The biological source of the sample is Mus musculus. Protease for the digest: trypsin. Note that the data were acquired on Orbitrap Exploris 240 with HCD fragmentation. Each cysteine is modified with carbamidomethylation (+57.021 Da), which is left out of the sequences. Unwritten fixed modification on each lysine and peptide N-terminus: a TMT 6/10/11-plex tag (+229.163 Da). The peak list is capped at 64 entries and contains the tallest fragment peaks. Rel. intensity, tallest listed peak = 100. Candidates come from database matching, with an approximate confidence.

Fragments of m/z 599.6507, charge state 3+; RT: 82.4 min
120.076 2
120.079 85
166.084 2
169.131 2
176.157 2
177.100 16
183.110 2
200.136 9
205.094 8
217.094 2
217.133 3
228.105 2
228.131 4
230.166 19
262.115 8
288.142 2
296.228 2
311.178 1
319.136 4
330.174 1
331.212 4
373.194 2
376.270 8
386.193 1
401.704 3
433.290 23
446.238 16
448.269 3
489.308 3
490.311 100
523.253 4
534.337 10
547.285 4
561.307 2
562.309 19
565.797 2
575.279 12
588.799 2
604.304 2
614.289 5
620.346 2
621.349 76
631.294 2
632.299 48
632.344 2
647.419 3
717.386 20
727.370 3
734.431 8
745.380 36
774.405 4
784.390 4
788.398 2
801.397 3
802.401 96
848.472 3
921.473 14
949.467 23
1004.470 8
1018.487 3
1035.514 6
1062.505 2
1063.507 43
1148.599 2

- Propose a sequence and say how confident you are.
  TDEGLGFNIMGGK
Confidence: almost certain

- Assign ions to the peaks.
    120.08 imm. F
  177.10 int. GF-CO
  200.14 int. NI-CO
  205.09 int. GF
  228.13 int. NI
  230.17 cleaved tag
  262.12 int. FN
  311.18 y4 2+
  319.14 int. GFN
  331.21 b1
  376.27 y1
  433.29 y2
  446.24 b2
  490.31 y3
  547.29 a3
  575.28 b3
  604.30 a4
  614.29 b4-H2O
  621.35 y4
  632.30 b4
  717.39 a5
  727.37 b5-H2O
  734.43 y5
  745.38 b5
  774.41 a6
  784.39 b6-H2O
  802.40 b6
  848.47 y6
  921.47 a7
  949.47 b7
  1035.51 a8
  1063.51 b8

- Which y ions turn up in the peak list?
  y1, y2, y3, y4, y5 and y6.

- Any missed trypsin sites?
  No site was missed.